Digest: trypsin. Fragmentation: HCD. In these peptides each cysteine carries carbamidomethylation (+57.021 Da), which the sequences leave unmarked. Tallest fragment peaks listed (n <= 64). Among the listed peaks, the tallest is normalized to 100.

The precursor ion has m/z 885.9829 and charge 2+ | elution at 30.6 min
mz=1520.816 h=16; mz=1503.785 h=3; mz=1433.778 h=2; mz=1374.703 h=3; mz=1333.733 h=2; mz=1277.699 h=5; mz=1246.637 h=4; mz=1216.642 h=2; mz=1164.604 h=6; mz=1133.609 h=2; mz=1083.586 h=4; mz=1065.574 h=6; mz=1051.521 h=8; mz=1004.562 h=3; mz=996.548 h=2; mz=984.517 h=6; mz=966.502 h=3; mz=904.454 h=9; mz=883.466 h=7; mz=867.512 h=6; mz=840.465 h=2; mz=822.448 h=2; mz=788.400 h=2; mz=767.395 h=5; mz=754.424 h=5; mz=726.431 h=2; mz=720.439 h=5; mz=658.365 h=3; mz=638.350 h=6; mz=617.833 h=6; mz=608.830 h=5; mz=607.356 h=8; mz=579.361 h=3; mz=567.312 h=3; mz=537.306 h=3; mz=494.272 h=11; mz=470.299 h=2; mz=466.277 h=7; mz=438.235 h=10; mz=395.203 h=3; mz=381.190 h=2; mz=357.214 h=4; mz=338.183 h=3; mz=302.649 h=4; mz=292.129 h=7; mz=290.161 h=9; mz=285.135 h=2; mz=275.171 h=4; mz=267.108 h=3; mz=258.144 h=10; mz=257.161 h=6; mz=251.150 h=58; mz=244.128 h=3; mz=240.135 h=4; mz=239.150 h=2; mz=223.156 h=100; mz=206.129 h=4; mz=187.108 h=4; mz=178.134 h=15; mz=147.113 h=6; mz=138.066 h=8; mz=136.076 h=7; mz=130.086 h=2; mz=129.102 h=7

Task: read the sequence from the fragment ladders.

For precursor m/z 885.9829 and charge 2+: neutral mass 1769.951 Da.

y-ion series, C-terminus onward, starting at 19.018 (water plus a proton):
y1 147.113: +128.095 = K
y2 275.171: +128.058 = Q
y3 438.235: +163.064 = Y
y4 537.306: +99.071 = V
y5 638.350: +101.044 = T
y6 767.395: +129.045 = E
y7 904.454: +137.059 = H
y8 1051.521: +147.067 = F
y9 1164.604: +113.083 = L/I
y10 1277.699: +113.095 = L/I
y12 1433.778: +156.079 = maybe G + V; order not shown
y13 1520.816: +87.038 = S
Interval from the last y ion to the full peptide (MH+): 250.14 = maybe H + L/I; order not shown

b-ion ladder, read starting at the N-terminus, from a single proton (1.007):
b2 251.150: +250.143 = maybe H + L/I; order not shown
b3 338.183: +87.033 = S
b4 395.203: +57.020 = G
b5 494.272: +99.069 = V
b6 607.356: +113.084 = L/I
b7 720.439: +113.083 = L/I
b8 867.512: +147.073 = F
b9 1004.562: +137.050 = H
b10 1133.609: +129.047 = E
b12 1333.733: +200.124 = maybe L/I + S, or T + V; order not shown
End of the b ladder to MH+ - H2O: 419.21 = a stretch that the mass alone does not identify

What the steps support is [250.143 Da]SGVLLFHETVYQK; they leave the rest open. Each L may be isoleucine.

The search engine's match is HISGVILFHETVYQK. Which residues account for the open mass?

HI weighs 250.143, for the gap of 250.143.
Its calculated mass is 1769.946 Da, and the precursor gives 1769.951.

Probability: 99%
Matched peaks:
147.11,y1
275.17,y2
438.24,y3
537.31,y4
638.35,y5
767.40,y6
904.45,y7
1051.52,y8
1164.60,y9
1277.70,y10
1433.78,y12
1520.82,y13
251.15,b2
338.18,b3
395.20,b4
494.27,b5
607.36,b6
720.44,b7
867.51,b8
1004.56,b9
1133.61,b10
567.31,b10++
617.83,b11++
1333.73,b12
129.10,y1-H2O
130.09,y1-NH3
257.16,y2-H2O
258.14,y2-NH3
1503.79,y13-NH3
1216.64,b11-H2O
608.83,b11-H2O++
658.37,b12-H2O++
223.16,a2
466.28,a5
579.36,a6
244.13,internal SGV
267.11,internal HE
285.14,internal FH
292.13,internal YQ
357.21,internal ISGV
136.08,Y immonium